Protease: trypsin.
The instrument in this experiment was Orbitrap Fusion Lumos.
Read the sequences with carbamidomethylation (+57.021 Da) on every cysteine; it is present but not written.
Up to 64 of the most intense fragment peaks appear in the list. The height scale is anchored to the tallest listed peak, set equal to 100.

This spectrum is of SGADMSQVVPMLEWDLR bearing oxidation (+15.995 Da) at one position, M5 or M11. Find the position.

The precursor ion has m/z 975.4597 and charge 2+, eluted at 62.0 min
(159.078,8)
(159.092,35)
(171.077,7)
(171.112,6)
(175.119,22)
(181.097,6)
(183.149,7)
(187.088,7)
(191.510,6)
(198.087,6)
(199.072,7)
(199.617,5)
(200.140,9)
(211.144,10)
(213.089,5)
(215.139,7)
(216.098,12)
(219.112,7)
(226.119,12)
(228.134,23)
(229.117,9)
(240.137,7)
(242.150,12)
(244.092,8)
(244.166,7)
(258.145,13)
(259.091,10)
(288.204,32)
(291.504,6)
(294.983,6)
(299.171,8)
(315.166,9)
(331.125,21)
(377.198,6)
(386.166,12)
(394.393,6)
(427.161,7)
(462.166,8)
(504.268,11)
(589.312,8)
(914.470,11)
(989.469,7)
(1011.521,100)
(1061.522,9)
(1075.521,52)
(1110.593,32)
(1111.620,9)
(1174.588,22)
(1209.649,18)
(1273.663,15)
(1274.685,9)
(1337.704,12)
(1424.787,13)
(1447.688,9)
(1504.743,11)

M11 fits y_8 at 1075.521, y_9 at 1174.588 and y_10 at 1273.663; the alternative, M5, fails to. It is on M11, making the peptide SGADMSQVVPM[Oxidation]LEWDLR.

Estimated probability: 0.99
Ion assignments: y_8-CH4SO at 1011.521; y_8 at 1075.521; immonium W at 159.092; y_9-CH4SO at 1110.593; y_2 at 288.204; y_1 at 175.119; y_9 at 1174.588; b_4 at 331.125; y_10 at 1273.663; b_3 at 216.098; y_7-CH4SO at 914.470; internal-SQV at 315.166; b_5 at 462.166; internal-GAD at 244.092; y_4 at 589.312; b_3-H2O at 198.087